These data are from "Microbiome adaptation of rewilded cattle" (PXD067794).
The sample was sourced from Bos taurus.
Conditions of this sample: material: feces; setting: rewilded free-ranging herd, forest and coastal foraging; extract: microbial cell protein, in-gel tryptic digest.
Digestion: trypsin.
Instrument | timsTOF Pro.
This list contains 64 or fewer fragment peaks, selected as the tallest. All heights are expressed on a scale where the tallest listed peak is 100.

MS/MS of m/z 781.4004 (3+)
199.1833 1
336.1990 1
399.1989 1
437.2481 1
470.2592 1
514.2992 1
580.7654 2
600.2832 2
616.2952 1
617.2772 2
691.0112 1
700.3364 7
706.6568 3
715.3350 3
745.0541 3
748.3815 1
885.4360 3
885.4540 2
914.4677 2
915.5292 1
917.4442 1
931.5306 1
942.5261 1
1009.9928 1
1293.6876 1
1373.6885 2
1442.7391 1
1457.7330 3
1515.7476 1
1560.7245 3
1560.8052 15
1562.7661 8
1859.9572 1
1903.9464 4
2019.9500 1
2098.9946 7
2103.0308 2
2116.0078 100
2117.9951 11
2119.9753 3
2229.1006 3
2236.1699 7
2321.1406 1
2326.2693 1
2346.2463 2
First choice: ILPDGTNRYINEAGLDYYVR (90%)
Mods: none; Calculated mass: 2341.1703 Da; Precursor mass error: +3.9 ppm; Share of listed intensity explained: 57%; Bonds covered: 8 of 19; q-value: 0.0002; Observed mass: 2341.179 Da; Residues the ladder does not order: G5-I10, N11-A13, G14-L15, D16-Y17, Y18-R20
Peak identities:
m/z 199.18: a(2)
m/z 437.25: y(3)
m/z 600.28: y(10) 2+
m/z 715.34: y(5)
m/z 885.45: y(7)
m/z 1009.99: y(17) 2+
m/z 1457.73: b(13)
m/z 1903.95: y(16)
m/z 2098.99: y(18)-NH3
m/z 2116.01: y(18)
m/z 2229.10: y(19)